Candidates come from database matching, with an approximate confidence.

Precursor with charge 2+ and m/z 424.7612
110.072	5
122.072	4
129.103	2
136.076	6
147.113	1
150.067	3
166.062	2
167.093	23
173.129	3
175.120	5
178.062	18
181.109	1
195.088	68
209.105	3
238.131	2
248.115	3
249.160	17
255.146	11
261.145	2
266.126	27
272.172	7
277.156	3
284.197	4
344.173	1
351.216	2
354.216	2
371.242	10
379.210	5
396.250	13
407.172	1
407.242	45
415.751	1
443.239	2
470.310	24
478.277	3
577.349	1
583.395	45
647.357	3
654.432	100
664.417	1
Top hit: GHALVVPR
Certainty: near certain, 99%
Modifications: none
Calculated monoisotopic mass: 847.5028 Da
Matched intensity: 76%
Observed mass: 847.508 Da
Residues whose order the peaks leave open: none
Fragment annotation: 175.120 y1, 272.172 y2, 371.242 y3, 470.310 y4, 583.395 y5, 654.432 y6, 396.250 y7²⁺, 195.088 b2, 266.126 b3, 379.210 b4, 478.277 b5, 577.349 b6, 255.146 y2-NH3, 354.216 y3-NH3, 248.115 b3-H2O, 167.093 a2, 238.131 a3, 351.216 a4, 415.751 precursor-H2O²⁺, 181.109 internal HA-CO, 209.105 internal HA, 284.197 internal ALV, 110.072 imm(H)

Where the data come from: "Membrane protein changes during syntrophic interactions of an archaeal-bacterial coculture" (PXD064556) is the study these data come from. The study's record names Nitratidesulfovibrio vulgaris str. Hildenborough and Methanococcus maripaludis S2. The proteins underwent trypsin digestion. The mass spectrometer used was Orbitrap Exploris 480, with HCD as the fragmentation method.